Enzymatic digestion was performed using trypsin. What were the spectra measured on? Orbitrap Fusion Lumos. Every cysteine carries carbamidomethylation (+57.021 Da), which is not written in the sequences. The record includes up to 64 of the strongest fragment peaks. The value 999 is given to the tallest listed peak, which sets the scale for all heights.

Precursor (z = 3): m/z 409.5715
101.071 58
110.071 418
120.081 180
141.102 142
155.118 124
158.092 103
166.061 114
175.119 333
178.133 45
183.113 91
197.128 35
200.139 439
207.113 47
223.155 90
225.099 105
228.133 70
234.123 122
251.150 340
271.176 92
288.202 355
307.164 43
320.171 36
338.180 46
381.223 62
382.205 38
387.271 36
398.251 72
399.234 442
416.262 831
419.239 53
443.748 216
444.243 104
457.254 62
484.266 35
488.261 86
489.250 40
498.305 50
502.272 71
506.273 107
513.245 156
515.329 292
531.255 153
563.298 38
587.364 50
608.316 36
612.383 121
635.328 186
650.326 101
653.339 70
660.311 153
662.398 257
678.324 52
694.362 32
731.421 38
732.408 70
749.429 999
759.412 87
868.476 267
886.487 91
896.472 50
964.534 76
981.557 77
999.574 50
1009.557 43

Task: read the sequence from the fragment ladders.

The 3+ precursor at m/z 409.5715 corresponds to a neutral mass of 1225.693 Da.

y series read C-terminus first; origin at water plus a proton (19.018):
y1 175.119: +156.101 = R
y2 288.202: +113.083 = L/I
y3 416.262: +128.060 = Q
y4 515.329: +99.067 = V
y5 662.398: +147.069 = F
y6 749.429: +87.031 = S
y7 886.487: +137.058 = H
y8 999.574: +113.087 = L/I
Remainder from the last y ion to MH+: 227.13 = a gap, perhaps A + R, or L/I + N, or Q + V

Putting the steps together: <gap 227.13>LHSFVQLR. This is not a full sequence. Mass does not tell L from I, so L stands for either.

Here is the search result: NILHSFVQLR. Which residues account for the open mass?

227.13 = NI (calculated 227.127)
Its calculated mass is 1225.693 Da, and the precursor gives 1225.693.

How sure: 99%
Fragment assignments: y6+ = 749.429; y3+ = 416.262; y3-NH3+ = 399.234; a2+ = 200.139; Imm-H = 110.071; y2+ = 288.202; int LH = 251.150; y1+ = 175.119; y4+ = 515.329; y7-H2O+ = 868.476; y5+ = 662.398; y7++ = 443.748; Imm-F = 120.081; int HS = 225.099; y1-NH3+ = 158.092; y2-NH3+ = 271.176; y7+ = 886.487; int LH-CO = 223.155; y8-H2O+ = 981.557; y3-H2O+ = 398.251; y6-NH3+ = 732.408; b2+ = 228.133; Imm-Q = 101.071; y4-NH3+ = 498.305; y8+ = 999.574; int LHS = 338.180; y6-H2O+ = 731.421; int LHS-H2O = 320.171; b6-H2O+ = 694.362